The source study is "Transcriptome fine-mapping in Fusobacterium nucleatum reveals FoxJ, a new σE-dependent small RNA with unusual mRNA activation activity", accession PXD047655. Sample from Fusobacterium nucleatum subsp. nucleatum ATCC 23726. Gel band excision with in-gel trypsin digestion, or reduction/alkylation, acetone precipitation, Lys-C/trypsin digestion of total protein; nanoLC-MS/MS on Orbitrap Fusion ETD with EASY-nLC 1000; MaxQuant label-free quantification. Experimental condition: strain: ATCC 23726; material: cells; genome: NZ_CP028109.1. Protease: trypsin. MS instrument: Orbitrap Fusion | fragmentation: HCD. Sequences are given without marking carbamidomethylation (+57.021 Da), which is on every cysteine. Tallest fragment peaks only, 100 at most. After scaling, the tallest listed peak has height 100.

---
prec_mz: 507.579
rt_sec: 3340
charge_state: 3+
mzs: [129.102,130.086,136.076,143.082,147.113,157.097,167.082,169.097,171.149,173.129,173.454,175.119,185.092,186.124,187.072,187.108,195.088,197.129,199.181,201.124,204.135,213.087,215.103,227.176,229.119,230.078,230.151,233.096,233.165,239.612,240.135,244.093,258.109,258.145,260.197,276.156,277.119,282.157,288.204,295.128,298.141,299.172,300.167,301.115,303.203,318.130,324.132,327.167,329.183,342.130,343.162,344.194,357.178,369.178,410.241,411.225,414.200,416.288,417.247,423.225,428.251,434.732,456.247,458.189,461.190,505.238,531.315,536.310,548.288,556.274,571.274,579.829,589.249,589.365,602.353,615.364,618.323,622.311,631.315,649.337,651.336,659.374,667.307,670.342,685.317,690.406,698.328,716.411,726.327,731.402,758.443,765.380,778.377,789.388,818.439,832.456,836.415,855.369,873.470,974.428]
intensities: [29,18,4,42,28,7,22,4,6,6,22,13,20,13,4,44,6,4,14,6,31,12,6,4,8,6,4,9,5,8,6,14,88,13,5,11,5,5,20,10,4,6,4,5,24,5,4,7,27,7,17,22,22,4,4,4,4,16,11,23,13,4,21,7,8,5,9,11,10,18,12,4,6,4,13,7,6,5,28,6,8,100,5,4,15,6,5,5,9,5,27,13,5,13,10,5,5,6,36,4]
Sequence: KTNPDEANDLFEK, almost certain
Modified residues: none
Molecular formula: C65H101N17O25
Theoretical neutral mass: 1519.7155 Da
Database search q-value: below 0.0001
Protein: Pyruvate synthase (nifJ, D5RDA3)
Position in protein: 1153-1165
Taxon: Fusobacterium nucleatum
Observed mass: 1519.715 Da
Order not shown by the fragments: K1-T2, P4-D5
What each peak is: 129.10 (y1-H2O); 147.11 (y1); 423.23 (y3); 344.19 (b3); 556.27 (b5); 130.09 (y1-NH3); 343.16 (b6 2+); 685.32 (b6); 765.38 (y6); 258.15 (y2-H2O); 276.16 (y2); 536.31 (y4); 651.34 (y5); 327.17 (b3-NH3); 667.31 (b6-H2O); 836.42 (y7); 230.15 (b2)